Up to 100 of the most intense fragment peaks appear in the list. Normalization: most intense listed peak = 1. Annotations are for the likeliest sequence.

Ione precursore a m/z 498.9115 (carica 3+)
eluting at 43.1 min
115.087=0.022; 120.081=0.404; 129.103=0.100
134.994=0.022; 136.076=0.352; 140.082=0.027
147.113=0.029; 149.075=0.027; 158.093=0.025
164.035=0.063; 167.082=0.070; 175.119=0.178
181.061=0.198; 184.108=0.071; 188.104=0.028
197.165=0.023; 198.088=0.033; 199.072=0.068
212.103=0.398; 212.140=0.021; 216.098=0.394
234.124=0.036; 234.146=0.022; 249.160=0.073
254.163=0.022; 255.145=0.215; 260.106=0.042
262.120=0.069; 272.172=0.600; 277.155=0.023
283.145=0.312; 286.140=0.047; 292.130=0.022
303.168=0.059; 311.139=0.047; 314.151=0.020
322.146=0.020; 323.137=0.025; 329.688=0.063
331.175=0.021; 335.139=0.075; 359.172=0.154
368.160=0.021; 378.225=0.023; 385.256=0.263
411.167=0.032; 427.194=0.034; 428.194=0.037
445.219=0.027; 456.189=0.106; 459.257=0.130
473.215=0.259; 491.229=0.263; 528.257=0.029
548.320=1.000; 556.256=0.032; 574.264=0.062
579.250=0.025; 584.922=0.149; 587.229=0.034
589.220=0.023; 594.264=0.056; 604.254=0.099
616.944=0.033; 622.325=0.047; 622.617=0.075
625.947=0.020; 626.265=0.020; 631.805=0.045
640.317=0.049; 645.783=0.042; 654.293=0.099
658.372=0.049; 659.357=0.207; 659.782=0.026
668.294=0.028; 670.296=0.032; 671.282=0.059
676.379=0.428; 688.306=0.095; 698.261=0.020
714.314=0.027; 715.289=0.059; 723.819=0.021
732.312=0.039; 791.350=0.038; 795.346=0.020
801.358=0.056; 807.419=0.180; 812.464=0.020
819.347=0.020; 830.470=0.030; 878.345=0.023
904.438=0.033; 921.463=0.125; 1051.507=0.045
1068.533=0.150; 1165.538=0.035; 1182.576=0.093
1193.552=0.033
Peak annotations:
175.119: y1+
272.172: y2+
385.256: y3+
548.320: y4+
676.379: y5+
807.419: y6+
921.463: y7+
1068.533: y8+
1182.576: y9+
640.317: y10++
216.098: b2+
427.194: b4+
574.264: b5+
688.306: b6+
819.347: b7+
158.093: y1-NH3+
254.163: y2-H2O+
255.145: y2-NH3+
659.357: y5-NH3+
904.438: y7-NH3+
1051.507: y8-NH3+
1165.538: y9-NH3+
631.805: y10-NH3++
198.088: b2-H2O+
199.072: b2-NH3+
556.256: b5-H2O+
670.296: b6-H2O+
671.282: b6-NH3+
188.104: a2+
791.350: a7+
184.108: int(PN-CO)
212.103: int(PN)
234.124: int(NF-CO)
249.160: int(YI-CO)
260.106: int(MQ)
262.120: int(NF)
277.155: int(YI)
292.130: int(QY)
359.172: int(PNF)
473.215: int(PNFN)
604.254: int(PNFNM)
732.312: int(PNFNMQ)
120.081: F immonium
136.076: Y immonium
First choice: SQPNFNMQYIPR
Reliability: confident, 99%
Alternative assignments: none found
Modified residues: none | Calculated monoisotopic mass: 1493.7085 Da | Precursor error: +2.8 ppm | From protein: Cytoplasmic tyrosine-protein kinase BMX (BMX, P51813) | Protein positions: 226-237 | Order not fixed by the main ion series: S1-Q2

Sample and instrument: The biological material was derived from Homo sapiens. How were the ions fragmented? By HCD.